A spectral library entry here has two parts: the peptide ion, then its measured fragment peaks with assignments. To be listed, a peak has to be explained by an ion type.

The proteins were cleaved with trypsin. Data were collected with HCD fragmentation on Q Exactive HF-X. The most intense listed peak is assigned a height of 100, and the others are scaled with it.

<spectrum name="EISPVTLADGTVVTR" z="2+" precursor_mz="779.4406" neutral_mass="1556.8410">
<mz_array>175.1217 215.1423 243.1376 280.1699 284.1655 298.1808 312.1608 605.8524 614.8578 632.3820 658.3773 747.4114 818.4490 931.5350 1032.5830 1131.6514 1228.7078 1315.7397</mz_array>
<intensity_array>50 51 22 17 20 28 25 14 58 51 15 49 100 52 98 16 45 24</intensity_array>
<label>"y1" "a2" "b2" "ISP-H2O internal" "SPV internal" "ISP internal" "b3-H2O" "y12-H2O 2+" "y12 2+" "y6" "y13 2+" "y7" "y8" "y9" "y10" "y11" "y12" "y13"</label>
</spectrum>
Assignment confidence: confident

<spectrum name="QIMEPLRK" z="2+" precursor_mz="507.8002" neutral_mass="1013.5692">
<mz_array>101.0729 102.0568 104.0548 129.1044 130.0884 147.1151 214.1583 224.1428 242.1535 261.0942 303.2173 312.7011 355.1831 356.1676 387.2270 434.7454 484.2289 498.7955 513.3584 642.4045 773.4456 886.5311</mz_array>
<intensity_array>11 7 36 18 10 15 56 23 16 20 7 7 6 18 9 22 8 100 100 29 90 6</intensity_array>
<label>"a1" "E immonium" "M immonium" "y1-H2O" "y1-NH3" "y1" "a2" "b2-H2O" "b2" "ME internal" "y2" "y5-H2O 2+" "b3-H2O" "b3-NH3" "y6 2+" "b7 2+" "b4-H2O" "p-H2O 2+" "y4" "y5" "y6" "y7"</label>
</spectrum>
Assignment confidence: confident